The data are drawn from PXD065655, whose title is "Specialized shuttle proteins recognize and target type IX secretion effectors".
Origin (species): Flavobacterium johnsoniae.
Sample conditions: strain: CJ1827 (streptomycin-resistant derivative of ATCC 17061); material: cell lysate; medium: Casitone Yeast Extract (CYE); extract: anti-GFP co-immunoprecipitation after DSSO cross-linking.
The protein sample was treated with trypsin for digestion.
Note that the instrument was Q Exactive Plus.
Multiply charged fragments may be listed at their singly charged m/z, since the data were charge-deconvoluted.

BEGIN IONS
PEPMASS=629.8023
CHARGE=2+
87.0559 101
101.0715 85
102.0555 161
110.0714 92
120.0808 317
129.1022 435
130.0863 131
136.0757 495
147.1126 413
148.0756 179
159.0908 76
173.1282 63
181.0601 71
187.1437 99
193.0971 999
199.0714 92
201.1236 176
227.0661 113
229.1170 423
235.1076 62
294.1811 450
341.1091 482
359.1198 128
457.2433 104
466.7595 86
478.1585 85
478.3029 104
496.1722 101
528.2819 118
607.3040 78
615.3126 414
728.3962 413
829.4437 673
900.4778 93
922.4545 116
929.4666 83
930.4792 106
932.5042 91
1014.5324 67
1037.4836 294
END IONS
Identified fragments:
147.11: y1
294.18: y2
457.24: y3
528.28: y4
615.31: y5
728.40: y6
829.44: y7
900.48: y8
1014.53: y9
359.12: b3
129.10: y1-H2O
130.09: y1-NH3
227.07: b2-H2O
341.11: b3-H2O
102.06: a1
173.13: LS-CO internal
201.12: LS internal
235.11: AY internal
87.06: imm(N)
120.08: imm(F)
136.08: imm(Y)
Rank 1: EDNATLSAYFK
Confidence in the match: 99%
Mods: none
Chemical formula: C56H83N13O20
Calculated monoisotopic mass: 1257.5877 Da
Mass error: +1.8 ppm
Matched intensity: 62%
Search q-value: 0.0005
Precursor neutral mass: 1257.590 Da
Order taken from the database: E1-D2